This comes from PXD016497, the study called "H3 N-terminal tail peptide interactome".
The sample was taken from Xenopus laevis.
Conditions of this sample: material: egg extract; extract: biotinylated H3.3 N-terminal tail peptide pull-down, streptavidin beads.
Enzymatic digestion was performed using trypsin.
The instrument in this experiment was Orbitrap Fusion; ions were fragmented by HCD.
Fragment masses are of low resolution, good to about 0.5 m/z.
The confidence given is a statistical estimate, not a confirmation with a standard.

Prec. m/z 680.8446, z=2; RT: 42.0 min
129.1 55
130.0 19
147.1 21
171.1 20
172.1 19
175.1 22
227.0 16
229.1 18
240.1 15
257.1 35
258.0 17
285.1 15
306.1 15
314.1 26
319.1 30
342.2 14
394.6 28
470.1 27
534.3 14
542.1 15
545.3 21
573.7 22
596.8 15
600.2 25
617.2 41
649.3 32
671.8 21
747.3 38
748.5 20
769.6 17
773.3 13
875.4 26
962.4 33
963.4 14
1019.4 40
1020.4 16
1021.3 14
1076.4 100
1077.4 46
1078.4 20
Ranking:
- GGGLGGSQSDLLSGR (confidence 0.99)
Precursor mass error: +0.3 ppm
Matched intensity: 51%
Cleavages seen: 8 of 14
Observed mass: 1359.675 Da
Stretches of unproven order: G1-L4, S9-D10, S13-G14
Labelled peaks:
175.1: y1
319.1: y3
545.3: y5
747.3: y7
875.4: y8
962.4: y9
1019.4: y10
1076.4: y11
285.1: b4
342.2: b5
257.1: a4
314.1: a5
671.8: p-H2O 2+
748.5: y7 isotope
963.4: y9 isotope
1020.4: y10 isotope
1077.4: y11 isotope